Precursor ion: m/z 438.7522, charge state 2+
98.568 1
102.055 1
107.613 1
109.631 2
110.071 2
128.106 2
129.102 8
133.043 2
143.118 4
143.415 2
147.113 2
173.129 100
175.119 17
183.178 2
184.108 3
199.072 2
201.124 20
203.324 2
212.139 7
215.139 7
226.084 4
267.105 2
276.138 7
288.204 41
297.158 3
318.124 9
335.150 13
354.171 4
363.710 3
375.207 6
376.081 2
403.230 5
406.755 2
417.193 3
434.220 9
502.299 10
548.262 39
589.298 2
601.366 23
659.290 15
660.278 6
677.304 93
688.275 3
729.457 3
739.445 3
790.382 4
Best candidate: M[Oxidation]KVVDLR
Probability correct: 99%
Chemical formula: C37H69N11O11S
Bond coverage: 6 of 6
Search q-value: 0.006
Observed mass: 875.490 Da
Assigned peaks:
98.568 1 unknown
102.055 1 unknown
107.613 1 unknown
109.631 2 unknown
110.071 2 unknown
128.106 2 unknown
129.102 8 unknown
133.043 2 unknown
143.118 4 unknown
143.415 2 unknown
147.113 2 unknown
173.129 100 unknown
175.119 17 y1
183.178 2 unknown
184.108 3 unknown
199.072 2 unknown
201.124 20 unknown
203.324 2 unknown
212.139 7 b2-CH4SO
215.139 7 unknown
226.084 4 unknown
267.105 2 unknown
276.138 7 b2
288.204 41 y2
297.158 3 unknown
318.124 9 unknown
335.150 13 unknown
354.171 4 unknown
363.710 3 unknown
375.207 6 b3
376.081 2 unknown
403.230 5 y3
406.755 2 prec-CH4SO²⁺
417.193 3 unknown
434.220 9 unknown
502.299 10 y4
548.262 39 unknown
589.298 2 b5
601.366 23 y5
659.290 15 unknown
660.278 6 unknown
677.304 93 unknown
688.275 3 unknown
729.457 3 y6
739.445 3 unknown
790.382 4 unknown

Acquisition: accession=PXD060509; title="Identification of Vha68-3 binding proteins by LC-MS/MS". Sample source (organism): Drosophila melanogaster. HA-tag immunoprecipitation from transfected S2 cells; SDS-PAGE, in-gel trypsin digestion, StageTip desalting; Easy-nLC 1200 C18 nanoLC, Orbitrap Fusion Lumos DDA with HCD; label-free quantification. Proteins were cut into peptides with trypsin. What were the spectra measured on? Orbitrap Fusion Lumos. Charge deconvolution was applied to those fragments whose charge was readable.